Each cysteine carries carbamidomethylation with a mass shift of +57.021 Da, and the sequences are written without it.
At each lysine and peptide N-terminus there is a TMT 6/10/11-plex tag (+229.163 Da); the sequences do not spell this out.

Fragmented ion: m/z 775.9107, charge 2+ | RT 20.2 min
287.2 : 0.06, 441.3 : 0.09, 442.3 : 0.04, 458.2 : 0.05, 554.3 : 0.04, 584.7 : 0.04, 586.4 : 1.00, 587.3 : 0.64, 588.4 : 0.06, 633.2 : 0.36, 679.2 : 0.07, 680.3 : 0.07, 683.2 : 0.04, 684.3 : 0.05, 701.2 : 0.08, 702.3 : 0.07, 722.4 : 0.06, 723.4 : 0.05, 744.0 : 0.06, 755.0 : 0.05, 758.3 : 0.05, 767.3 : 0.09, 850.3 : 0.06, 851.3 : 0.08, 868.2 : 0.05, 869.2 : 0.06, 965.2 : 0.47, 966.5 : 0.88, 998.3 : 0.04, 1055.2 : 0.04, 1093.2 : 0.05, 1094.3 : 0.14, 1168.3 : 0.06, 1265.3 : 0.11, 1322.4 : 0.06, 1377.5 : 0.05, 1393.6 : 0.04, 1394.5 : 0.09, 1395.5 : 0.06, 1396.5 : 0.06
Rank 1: GGGAGGAGLHFAGHR (confidence 60%); or other (confidence 40%)
Measured neutral mass: 1549.807 Da
Labelled peaks:
| m/z | ion |
|---|---|
| 287.2 | b1 |
| 586.4 | b6 |
| 633.2 | y14++ |
| 965.2 | y9 |

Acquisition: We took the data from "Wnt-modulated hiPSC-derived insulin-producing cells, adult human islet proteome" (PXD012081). Source organism: Homo sapiens. The sample: run type: fraction series; material: hiPSC-derived pancreatic endocrine cells and adult pancreatic islets (mixed in TMT pool); extract: basic pH reversed-phase peptide fraction. Enzyme used for proteolysis: trypsin. Setup: Orbitrap Fusion, CID. Low-resolution MS/MS; allow 0.5 m/z on fragment masses.